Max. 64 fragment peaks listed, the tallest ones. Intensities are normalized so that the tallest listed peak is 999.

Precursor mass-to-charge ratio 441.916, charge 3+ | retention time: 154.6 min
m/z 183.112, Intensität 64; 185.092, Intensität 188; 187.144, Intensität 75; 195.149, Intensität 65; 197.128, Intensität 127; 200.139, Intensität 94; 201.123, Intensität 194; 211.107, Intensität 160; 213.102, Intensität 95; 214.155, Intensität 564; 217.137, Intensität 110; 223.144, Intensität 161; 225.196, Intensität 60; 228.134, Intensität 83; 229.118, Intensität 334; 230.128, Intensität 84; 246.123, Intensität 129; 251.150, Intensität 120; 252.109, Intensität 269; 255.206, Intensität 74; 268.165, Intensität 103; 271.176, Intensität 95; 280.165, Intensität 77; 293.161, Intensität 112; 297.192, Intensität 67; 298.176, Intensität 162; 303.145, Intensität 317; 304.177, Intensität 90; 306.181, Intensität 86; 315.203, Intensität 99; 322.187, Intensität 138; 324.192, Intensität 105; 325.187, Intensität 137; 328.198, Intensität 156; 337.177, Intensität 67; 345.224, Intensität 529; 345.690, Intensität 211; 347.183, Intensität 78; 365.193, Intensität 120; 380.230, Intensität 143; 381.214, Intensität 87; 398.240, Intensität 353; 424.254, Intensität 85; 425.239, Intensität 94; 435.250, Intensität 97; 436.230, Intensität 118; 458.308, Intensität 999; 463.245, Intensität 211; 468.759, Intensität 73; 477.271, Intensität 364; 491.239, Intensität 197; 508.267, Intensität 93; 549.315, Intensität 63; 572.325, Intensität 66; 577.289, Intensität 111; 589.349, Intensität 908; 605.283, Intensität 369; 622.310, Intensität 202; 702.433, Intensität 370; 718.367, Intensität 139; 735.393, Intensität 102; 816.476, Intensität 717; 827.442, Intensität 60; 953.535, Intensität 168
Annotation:
m/z 345.22: y(3)
m/z 458.31: y(4)
m/z 589.35: y(5)
m/z 702.43: y(6)
m/z 816.48: y(7)
m/z 953.54: y(8)
m/z 477.27: y(8)++
m/z 508.27: b(4)
m/z 622.31: b(5)
m/z 735.39: b(6)
m/z 271.18: y(2)-NH3
m/z 328.20: y(3)-NH3
m/z 572.33: y(5)-NH3
m/z 468.76: y(8)-NH3++
m/z 605.28: b(5)-NH3
m/z 303.15: b(5)-NH3++
m/z 718.37: b(6)-NH3
m/z 230.13: a(2)
m/z 200.14: internal NI-CO
m/z 228.13: internal NI
m/z 251.15: internal IH
m/z 252.11: internal HN
m/z 322.19: internal AIH
m/z 365.19: internal IHN
m/z 436.23: internal AIHN
Candidate: WAIHNIMLGLR
Estimated probability: 0.99
Modified residues: none | Theoretical neutral mass: 1322.7281 Da | Explained intensity: 56% | Protein's organism: Chlorobaculum tepidum | Precursor neutral mass: 1322.726 Da

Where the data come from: The material is from Chlorobaculum tepidum TLS. Recorded for this sample: material: whole cell lysate; time: 20 hours post incubation. The digesting enzyme was trypsin. The method of fragmentation was HCD.